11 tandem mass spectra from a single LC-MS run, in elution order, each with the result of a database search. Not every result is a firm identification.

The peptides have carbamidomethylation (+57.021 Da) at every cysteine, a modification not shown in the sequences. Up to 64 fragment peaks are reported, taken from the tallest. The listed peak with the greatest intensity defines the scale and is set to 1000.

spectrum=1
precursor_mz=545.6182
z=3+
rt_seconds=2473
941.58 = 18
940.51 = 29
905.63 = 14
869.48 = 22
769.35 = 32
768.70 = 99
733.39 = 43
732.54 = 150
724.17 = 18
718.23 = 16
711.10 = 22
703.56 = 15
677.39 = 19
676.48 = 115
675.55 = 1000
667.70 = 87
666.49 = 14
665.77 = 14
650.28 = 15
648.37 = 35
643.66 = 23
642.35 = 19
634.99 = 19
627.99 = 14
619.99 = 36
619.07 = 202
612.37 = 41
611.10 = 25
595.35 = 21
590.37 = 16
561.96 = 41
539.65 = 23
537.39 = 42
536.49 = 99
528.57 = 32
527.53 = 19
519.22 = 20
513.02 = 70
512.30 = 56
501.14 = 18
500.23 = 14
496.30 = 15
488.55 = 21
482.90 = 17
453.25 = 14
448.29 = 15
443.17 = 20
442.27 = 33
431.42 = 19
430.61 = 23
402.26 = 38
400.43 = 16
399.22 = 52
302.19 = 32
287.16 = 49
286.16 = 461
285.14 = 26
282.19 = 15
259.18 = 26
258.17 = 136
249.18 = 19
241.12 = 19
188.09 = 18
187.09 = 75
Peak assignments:
648.37 y5
512.30 y8^2+ +YPD
561.96 y9^2+ +V
619.07 y10^2+ +N
675.55 y11^2+ +I
768.70 y12^2+ +W
286.16 b2 +VW
399.22 b3 +I
612.37 b5 +NV
595.35 b5-NH3
258.17 a2
Peptide: VWINVYPDRPM(+15.99)TK (confident, 99%)
Formula: C75H115N19O20S
Precursor mass error: +2.5 ppm
Cleavages seen: 6 of 12
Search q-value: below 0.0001
Order not fixed by the main ion series: Y6-D8, R9-K13

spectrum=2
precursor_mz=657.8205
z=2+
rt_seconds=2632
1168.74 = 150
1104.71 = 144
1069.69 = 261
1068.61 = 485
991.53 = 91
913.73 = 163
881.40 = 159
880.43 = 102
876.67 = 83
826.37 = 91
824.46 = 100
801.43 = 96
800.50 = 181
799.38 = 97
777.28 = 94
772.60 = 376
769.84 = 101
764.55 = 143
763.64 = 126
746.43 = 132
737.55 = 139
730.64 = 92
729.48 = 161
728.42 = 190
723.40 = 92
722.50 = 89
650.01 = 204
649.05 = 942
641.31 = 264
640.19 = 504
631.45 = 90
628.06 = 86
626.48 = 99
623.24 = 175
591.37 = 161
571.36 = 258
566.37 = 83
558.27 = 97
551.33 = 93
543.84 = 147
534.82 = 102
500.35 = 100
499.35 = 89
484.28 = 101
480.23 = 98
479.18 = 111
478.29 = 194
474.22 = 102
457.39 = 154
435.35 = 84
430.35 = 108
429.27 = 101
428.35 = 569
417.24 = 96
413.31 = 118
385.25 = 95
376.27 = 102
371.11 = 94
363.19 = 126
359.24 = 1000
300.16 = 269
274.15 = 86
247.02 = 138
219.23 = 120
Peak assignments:
363.19 y3 +TSR
478.29 y4 +D
591.37 y5 +L
722.50 y6 +M
880.43 y8 +GT
1068.61 y10 +ST
534.82 y10^2+
247.02 b2 +VF
435.35 b4 +ST
417.24 b4-H2O
474.22 b5-H2O
219.23 a2
649.05 p-H2O^2+
1069.69 y10 iso1
Peptide: VFSTGTMLDTSR (confident, 99%)
Formula: C55H91N15O20S
Precursor mass error: -1.6 ppm
Cleavages seen: 6 of 11
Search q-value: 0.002
Order not fixed by the main ion series: V1-F2, S3-T4, G5-T6, T10-R12

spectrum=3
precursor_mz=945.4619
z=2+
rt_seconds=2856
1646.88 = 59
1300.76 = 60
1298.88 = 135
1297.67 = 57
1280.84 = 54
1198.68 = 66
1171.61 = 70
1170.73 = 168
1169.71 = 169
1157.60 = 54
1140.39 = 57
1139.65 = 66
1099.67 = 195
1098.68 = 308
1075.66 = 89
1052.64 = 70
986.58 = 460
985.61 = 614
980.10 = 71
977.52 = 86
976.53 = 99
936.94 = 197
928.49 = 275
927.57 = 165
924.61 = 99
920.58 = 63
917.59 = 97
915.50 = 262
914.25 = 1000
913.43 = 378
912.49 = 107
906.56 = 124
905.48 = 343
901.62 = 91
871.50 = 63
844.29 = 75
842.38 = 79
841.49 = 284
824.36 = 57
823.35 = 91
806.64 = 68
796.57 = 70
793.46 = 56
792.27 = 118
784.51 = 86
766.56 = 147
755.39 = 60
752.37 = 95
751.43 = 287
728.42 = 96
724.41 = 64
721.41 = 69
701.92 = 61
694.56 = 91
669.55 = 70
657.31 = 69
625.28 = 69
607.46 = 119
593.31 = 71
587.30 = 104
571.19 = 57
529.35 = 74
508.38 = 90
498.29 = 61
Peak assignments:
508.38 y4
607.46 y5 +V
694.56 y6 +S
751.43 y7 +G
985.61 y9 +AY
1098.68 y10 +I
1169.71 y11 +A
1297.67 y12 +Q
1646.88 y15 +MAM(+15.99)
593.31 b5
721.41 b6 +Q
792.27 b7 +A
905.48 b8 +I
976.53 b9 +A
1139.65 b10 +Y
1280.84 y12-NH3
752.37 y7 iso1
793.46 b7 iso1
906.56 b8 iso1
986.58 y9 iso1
1099.67 y10 iso1
Peptide: KDMAM(+15.99)QAIAYGSVYVAR (tentative, 50%) / KDM(+15.99)AMQAIAYGSVYVAR (tentative, 40%)
Same sequence; the site is what is uncertain.

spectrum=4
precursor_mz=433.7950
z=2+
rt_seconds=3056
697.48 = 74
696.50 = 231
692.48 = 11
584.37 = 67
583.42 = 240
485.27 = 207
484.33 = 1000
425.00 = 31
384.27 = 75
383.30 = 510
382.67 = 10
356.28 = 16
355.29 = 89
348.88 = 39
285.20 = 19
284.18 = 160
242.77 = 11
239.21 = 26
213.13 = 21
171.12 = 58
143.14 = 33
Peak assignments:
484.33 y4
583.42 y5 +V
696.50 y6 +L
348.88 y6^2+
171.12 b2 +GL
284.18 b3 +L
383.30 b4 +V
692.48 b7 +PVI
143.14 a2
355.29 a4
425.00 p-H2O^2+
384.27 b4 iso1
485.27 y4 iso1
584.37 y5 iso1
697.48 y6 iso1
Peptide: GLLVPVIR (confident, 99%)
Formula: C41H75N11O9
Precursor mass error: +0.6 ppm
Cleavages seen: 4 of 7
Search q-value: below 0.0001
Order not fixed by the main ion series: G1-L2, P5-I7

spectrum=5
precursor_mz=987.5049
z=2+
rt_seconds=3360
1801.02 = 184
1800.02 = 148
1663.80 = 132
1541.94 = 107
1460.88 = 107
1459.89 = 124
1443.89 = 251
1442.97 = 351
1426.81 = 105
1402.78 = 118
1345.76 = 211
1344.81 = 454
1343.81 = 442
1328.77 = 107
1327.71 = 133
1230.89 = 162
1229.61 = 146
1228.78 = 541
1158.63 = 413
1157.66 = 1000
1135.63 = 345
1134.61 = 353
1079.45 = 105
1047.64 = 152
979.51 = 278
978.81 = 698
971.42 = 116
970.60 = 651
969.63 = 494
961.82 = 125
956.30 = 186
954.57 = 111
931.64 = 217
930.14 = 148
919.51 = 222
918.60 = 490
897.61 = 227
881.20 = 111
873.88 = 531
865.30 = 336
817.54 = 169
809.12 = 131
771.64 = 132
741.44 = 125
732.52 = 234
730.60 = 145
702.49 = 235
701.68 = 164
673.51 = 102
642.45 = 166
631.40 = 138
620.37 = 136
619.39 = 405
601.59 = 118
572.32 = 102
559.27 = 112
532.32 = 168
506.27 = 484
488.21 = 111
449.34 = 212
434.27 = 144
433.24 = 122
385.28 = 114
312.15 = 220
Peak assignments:
312.15 y2 +HR
449.34 y3 +H
506.27 y4 +G
619.39 y5 +L
732.52 y6 +I
918.60 y7 +W
1047.64 y8 +E
1134.61 y9 +S
1344.81 y11 +PI
701.68 y12^2+ +G
809.12 y15^2+ +SAG
873.88 y16^2+ +E
1800.02 b17
488.21 a5 or y4-H2O
1327.71 y11-NH3 or a13
978.81 p-H2O^2+
620.37 y5 iso1
919.51 y7 iso1
1345.76 y11 iso1
1801.02 b17 iso1
Peptide: IDESAGGPISEWILGHHR (fairly confident, 90%) / FDAVVVDAPYGVVHAATSR (doubtful, 5%)
More than one peptide fits the precursor and some of the fragments.
Formula: C87H132N26O27
Precursor mass error: +10.0 ppm
Cleavages seen: 13 of 17
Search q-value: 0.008
Order not fixed by the main ion series: I1-D2, S4-G6, P8-I9

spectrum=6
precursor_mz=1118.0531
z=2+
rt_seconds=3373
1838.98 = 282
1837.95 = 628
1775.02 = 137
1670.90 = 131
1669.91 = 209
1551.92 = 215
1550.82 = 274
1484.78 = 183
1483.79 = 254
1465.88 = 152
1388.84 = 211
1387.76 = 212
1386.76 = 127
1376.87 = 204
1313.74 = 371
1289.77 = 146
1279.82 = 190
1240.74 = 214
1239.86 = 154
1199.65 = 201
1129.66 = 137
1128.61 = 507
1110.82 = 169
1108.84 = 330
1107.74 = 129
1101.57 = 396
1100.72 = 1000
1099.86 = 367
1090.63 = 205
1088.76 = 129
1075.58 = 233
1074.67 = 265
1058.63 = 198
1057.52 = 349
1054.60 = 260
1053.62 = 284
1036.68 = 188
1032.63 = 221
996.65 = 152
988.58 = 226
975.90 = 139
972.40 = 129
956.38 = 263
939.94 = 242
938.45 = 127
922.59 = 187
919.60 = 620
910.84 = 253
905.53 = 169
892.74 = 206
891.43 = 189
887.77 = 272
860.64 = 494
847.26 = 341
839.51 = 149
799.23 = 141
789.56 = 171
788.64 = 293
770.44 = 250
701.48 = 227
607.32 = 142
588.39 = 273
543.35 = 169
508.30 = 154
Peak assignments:
508.30 y4
607.32 y5 +V
770.44 y6 +Y
956.38 y8 +GE
1057.52 y9 +T
1128.61 y10 +A
1199.65 y11 +A
1313.74 y12 +N
1483.79 y14 +GL
1669.91 y16 +GE
1837.95 y18 +PA
919.60 y18^2+
922.59 b10
1036.68 b11 +N
1107.74 b12 +A
1279.82 b14 +AT
1465.88 b16 +GE
938.45 y8-H2O
905.53 b10-NH3
1090.63 b12-NH3
1108.84 p-H2O^2+
1058.63 y9 iso1
1129.66 y10 iso1
1484.78 y14 iso1
1670.90 y16 iso1
1838.98 y18 iso1
Peptide: VANLPAGEGLNAATGEYVDM(+15.99)VK (confident, 99%)
Formula: C96H155N25O34S
Precursor mass error: +1.2 ppm
Cleavages seen: 11 of 21
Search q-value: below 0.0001
Order not fixed by the main ion series: V1-L4, P5-A6, G7-E8, G9-L10, G15-E16, D19-K22

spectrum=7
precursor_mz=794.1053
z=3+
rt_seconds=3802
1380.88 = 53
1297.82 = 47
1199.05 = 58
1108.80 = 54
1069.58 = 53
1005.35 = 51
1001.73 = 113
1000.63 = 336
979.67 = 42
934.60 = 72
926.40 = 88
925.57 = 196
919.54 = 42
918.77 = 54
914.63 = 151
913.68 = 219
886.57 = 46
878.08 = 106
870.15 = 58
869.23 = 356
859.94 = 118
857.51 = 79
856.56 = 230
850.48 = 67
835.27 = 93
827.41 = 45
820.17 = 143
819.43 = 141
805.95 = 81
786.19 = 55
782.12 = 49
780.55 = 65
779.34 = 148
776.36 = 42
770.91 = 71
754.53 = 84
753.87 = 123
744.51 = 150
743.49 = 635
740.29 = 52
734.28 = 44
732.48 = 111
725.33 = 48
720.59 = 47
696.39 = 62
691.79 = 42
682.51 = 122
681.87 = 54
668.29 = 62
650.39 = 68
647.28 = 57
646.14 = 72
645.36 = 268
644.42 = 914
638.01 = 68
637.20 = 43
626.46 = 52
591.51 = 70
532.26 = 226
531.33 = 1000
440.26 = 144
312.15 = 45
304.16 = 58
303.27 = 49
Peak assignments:
531.33 y5
644.42 y6 +I
743.49 y7 +V
856.56 y8 +L
913.68 y9 +G
1000.63 y10 +S
312.15 b3 +VLV
440.26 b4 +Q
650.39 b6 +PL
850.48 b8 +EA
979.67 b9 +E
1380.88 b13
819.43 b16^2+ +SGL
869.23 b17^2+ +V
925.57 b18^2+ +I
626.46 y6-H2O
681.87 b13-H2O^2+
753.87 b15-H2O^2+
859.94 b17-H2O^2+
1108.80 b22-H2O^2+
532.26 y5 iso1
645.36 y6 iso1
744.51 y7 iso1
857.51 y8 iso1
914.63 y9 iso1
1001.73 y10 iso1
Peptide: VLVQPLEAEQTTASGLVIPDTAK (confident, 99%)
Formula: C105H178N26O36
Precursor mass error: +1.8 ppm
Cleavages seen: 11 of 22
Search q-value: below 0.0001
Order not fixed by the main ion series: V1-V3, P5-L6, E7-A8, Q10-A13, P19-K23

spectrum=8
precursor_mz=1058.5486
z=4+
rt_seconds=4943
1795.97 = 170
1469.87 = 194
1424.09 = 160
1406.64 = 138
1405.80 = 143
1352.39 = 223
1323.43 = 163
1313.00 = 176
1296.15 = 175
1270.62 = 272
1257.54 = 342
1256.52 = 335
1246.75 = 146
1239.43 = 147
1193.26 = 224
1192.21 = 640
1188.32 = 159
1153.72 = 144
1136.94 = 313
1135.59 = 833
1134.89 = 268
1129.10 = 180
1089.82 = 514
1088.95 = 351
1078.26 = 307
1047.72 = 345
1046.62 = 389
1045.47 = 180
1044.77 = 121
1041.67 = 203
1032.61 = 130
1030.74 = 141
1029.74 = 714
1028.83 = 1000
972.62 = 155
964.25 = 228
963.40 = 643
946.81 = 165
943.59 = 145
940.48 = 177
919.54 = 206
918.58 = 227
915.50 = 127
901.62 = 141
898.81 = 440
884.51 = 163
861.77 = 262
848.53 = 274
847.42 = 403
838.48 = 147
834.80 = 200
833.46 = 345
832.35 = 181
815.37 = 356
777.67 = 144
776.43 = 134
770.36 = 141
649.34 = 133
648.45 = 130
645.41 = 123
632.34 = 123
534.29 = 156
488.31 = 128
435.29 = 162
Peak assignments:
1795.97 y16
898.81 y16^2+
963.40 y17^2+ +E
1028.83 y18^2+ +M
1078.26 y19^2+ +V
1135.59 y20^2+ +N
1256.52 y22^2+ +EL
1313.00 y23^2+ +L
632.34 b6
832.35 b8 +TV
1088.95 b21^2+
815.37 b8-NH3
915.50 b9-H2O
Peptide: VFGNDVTVTFAAEAGQLELNVMEPALAQSLFESIHLLTR (fairly confident, 90%)
Formula: C190H300N48O59S
Precursor mass error: -0.4 ppm
Cleavages seen: 9 of 38
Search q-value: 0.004
Order not fixed by the main ion series: V1-V6, T7-V8, T9-Q16, E18-L19, P24-R39

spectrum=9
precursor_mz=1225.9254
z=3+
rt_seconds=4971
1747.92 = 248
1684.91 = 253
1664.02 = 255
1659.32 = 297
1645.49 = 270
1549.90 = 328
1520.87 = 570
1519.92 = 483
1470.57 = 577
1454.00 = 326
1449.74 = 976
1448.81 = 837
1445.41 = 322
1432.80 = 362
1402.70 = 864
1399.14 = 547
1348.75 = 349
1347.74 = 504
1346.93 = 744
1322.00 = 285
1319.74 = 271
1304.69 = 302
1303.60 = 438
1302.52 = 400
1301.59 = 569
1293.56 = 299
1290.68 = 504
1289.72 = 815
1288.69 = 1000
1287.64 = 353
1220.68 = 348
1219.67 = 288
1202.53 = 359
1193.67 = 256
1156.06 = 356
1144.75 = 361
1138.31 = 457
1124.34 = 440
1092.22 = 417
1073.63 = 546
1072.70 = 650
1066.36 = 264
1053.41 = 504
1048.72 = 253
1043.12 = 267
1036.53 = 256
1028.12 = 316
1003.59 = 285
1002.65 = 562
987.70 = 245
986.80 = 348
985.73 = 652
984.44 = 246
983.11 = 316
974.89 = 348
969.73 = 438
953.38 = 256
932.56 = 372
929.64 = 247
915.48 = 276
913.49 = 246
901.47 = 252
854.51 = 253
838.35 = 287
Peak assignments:
985.73 y9
1219.67 y11 +FS
838.35 y18^2+
1193.67 b25^2+
1645.49 b34^2+
1293.56 b27-H2O^2+
1072.70 y10 or y23^2+
986.80 y9 iso1
Peptide: DDFFPQADMIAGHSVGEIAAGAGAGAFSPEAAMVLVR (fairly confident, 90%)
Formula: C162H247N43O51S2
Precursor mass error: +1.3 ppm
Cleavages seen: 5 of 36
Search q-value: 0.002
Order not fixed by the main ion series: D1-A19, A20-G25, F27-S28, P29-V34, L35-R37

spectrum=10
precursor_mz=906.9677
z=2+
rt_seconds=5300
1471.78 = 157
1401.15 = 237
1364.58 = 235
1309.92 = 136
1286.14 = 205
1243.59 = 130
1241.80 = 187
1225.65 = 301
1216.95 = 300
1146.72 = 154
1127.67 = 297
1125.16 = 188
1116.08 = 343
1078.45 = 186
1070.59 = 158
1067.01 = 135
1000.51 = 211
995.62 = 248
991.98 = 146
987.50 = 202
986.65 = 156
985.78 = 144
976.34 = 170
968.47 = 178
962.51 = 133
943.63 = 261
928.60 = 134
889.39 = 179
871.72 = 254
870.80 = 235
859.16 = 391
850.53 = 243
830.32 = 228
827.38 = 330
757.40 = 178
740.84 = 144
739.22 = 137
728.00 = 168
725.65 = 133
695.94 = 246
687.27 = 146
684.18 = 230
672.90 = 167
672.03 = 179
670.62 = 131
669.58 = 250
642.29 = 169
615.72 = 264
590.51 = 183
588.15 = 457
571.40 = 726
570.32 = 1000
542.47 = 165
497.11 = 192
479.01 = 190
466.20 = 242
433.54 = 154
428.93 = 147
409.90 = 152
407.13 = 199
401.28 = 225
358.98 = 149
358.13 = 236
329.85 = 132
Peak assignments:
570.32 y5
669.58 y6 +V
827.38 y8 +SA
1070.59 y11 +SGV
1127.67 y12 +G
830.32 b7
1243.59 b12
358.13 b3-H2O
968.47 b9-H2O
1225.65 b12-H2O
670.62 y6 iso1
Peptide: FVEFYGSGVSAVPLANR (fairly confident, 90%)
Formula: C84H125N21O24
Precursor mass error: +0.1 ppm
Cleavages seen: 6 of 16
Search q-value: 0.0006
Order not fixed by the main ion series: F1-Y5, G8-V9, S10-A11, P13-R17

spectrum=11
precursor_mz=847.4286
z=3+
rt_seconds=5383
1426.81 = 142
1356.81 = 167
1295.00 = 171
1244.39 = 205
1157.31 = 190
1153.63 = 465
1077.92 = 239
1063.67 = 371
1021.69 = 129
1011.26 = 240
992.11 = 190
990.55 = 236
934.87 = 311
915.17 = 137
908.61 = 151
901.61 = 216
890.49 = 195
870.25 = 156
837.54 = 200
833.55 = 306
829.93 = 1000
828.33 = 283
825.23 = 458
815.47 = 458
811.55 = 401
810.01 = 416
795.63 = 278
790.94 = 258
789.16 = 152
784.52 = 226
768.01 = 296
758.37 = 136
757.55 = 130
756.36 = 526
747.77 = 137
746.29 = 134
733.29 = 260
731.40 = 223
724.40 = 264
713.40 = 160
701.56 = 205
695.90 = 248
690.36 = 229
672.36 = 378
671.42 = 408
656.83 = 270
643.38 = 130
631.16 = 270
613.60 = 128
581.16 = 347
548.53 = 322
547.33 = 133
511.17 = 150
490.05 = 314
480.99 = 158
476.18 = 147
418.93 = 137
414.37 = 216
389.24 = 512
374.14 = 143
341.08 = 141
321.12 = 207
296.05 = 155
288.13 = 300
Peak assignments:
288.13 y2 +LR
389.24 y3 +T
724.40 y6 +YAT
908.61 y8 +IA
756.36 b7
990.55 b18^2+
890.49 y8-H2O
757.55 b7 iso1
Peptide: TQLQDAVPMSLGDEFIAYATTLR (fairly confident, 90%)
Formula: C112H178N28O37S
Precursor mass error: +0.4 ppm
Cleavages seen: 6 of 22
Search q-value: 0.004
Order not fixed by the main ion series: T1-V7, P8-F15, I16-A17, A19-T20, L22-R23

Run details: The sample was sourced from Cutibacterium granulosum DSM 20700. Proteins were cut into peptides with trypsin. Fragmentation was carried out by CID, with Orbitrap Fusion Lumos as the instrument. The fragment scans are low resolution (about ±0.5 m/z).